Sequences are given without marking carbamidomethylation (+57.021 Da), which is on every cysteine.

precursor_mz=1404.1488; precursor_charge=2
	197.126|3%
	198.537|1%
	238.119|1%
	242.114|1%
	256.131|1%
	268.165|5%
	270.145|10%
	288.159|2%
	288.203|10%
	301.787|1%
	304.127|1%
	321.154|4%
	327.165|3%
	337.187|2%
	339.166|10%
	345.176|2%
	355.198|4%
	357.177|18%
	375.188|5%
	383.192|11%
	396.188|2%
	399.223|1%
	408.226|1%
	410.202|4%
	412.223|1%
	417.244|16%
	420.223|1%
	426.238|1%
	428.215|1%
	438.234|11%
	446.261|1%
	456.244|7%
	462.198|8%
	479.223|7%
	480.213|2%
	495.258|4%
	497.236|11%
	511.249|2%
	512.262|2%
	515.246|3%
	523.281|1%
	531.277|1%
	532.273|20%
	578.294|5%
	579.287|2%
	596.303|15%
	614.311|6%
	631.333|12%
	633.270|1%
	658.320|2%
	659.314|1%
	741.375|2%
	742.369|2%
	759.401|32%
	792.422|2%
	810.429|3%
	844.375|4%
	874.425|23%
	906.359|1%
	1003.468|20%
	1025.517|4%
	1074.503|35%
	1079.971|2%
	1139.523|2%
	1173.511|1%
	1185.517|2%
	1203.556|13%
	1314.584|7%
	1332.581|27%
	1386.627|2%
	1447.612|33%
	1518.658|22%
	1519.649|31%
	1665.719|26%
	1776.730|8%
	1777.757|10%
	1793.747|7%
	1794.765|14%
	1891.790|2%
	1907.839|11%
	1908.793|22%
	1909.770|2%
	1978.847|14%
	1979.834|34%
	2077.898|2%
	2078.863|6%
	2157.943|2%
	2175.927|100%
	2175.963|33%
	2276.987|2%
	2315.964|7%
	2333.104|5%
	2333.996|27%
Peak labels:
288.203 y2 +LR
417.244 y3 +E
532.273 y4 +D
631.333 y5 +V
759.401 y6 +Q
874.425 y7 +D
1003.468 y8 +E
1074.503 y9 +A
1203.556 y10 +E
1332.581 y11 +E
1447.612 y12 +D
1518.658 y13 +A
1665.719 y14 +F
1793.747 y15 +Q
1908.793 y16 +D
1979.834 y17 +A
2175.963 y19 +PV
2276.987 y20 +T
2333.996 y21 +G
288.159 b3 +TSV
375.188 b4 +S
531.277 b6 +VG
515.246 y4-NH3
741.375 y6-H2O
742.369 y6-NH3
1185.517 y10-H2O
1314.584 y11-H2O
1776.730 y15-NH3
1891.790 y16-NH3
2157.943 y19-H2O
1079.971 y19-NH3++
270.145 b3-H2O
357.177 b4-H2O
456.244 b5-H2O
614.311 b7-H2O
810.429 b9-H2O
197.126 internal-PV
238.119 internal-GTP-H2O
256.131 internal-GTP
268.165 internal-PVA
345.176 internal-SVGT
355.198 internal-VGTP
383.192 internal-PVAD
462.198 internal-ADQF
511.249 internal-PVADQ
658.320 internal-PVADQF
1519.649 y13 iso1
1794.765 y15 iso1
Candidate sequences:
  TSVSVGTPVADQFADEEAEDQVDELR (0.99)
Elemental formula: C117H183N31O49 | Calculated monoisotopic mass: 2806.2781 Da | Bond coverage: 21 of 25 | Protein: Orotidine 5'-phosphate decarboxylase (SMACR_07225, A0A8S8ZL45) | Residues: 162-187 | Precursor neutral mass: 2806.283 Da

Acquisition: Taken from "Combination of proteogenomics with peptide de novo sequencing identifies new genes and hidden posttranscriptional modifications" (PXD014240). Material from Sordaria macrospora was analysed. The sample: strain: R19027 (wild type); genotype: wild type; genome: PRJNA391581; material: mycelium; time: 7 days; medium: BMM liquid medium; method: trypsin digestion, pH 8. Peptides were produced with trypsin as the protease.